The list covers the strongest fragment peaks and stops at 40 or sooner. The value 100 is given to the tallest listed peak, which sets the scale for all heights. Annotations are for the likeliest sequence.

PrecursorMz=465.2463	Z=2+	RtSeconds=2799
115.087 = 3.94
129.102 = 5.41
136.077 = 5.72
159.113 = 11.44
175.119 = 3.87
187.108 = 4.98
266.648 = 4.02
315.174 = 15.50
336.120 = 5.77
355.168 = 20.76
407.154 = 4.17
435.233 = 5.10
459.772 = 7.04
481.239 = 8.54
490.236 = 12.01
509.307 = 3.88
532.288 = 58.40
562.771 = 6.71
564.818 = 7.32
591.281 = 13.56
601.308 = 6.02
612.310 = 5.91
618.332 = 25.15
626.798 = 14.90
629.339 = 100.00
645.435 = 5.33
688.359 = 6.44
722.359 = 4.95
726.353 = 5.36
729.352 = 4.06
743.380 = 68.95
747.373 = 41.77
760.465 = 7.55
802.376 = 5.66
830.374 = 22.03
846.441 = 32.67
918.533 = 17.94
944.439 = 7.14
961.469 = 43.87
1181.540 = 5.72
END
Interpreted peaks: 175.119 y1, 435.233 y3, 532.288 y4, 266.648 y4^2, 629.339 y5, 315.174 y5^2, 743.380 y6, 187.108 b2, 612.310 y5-NH3, 726.353 y6-NH3, 159.113 a2, 136.077 imm(Y)
Hits: {"SVNPPYPR": "firm"}
Modified residues: none
Monoisotopic mass: 928.4767 Da
Share of listed intensity explained: 45%
Cleavages seen: 5 of 7
Protein match: Vitronectin (Vtn, P29788)
Residues: 457-464
Precursor neutral mass: 928.478 Da

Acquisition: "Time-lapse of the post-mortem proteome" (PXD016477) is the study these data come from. Organism(s): Mus musculus. The sample: strain: CBB6F1; material: mandible (dentary); genotype: wild type; treatment: post-mortem at 21 °C; time: 24 h post-mortem. Proteins were subjected to digestion with trypsin. Which instrument? Q Exactive.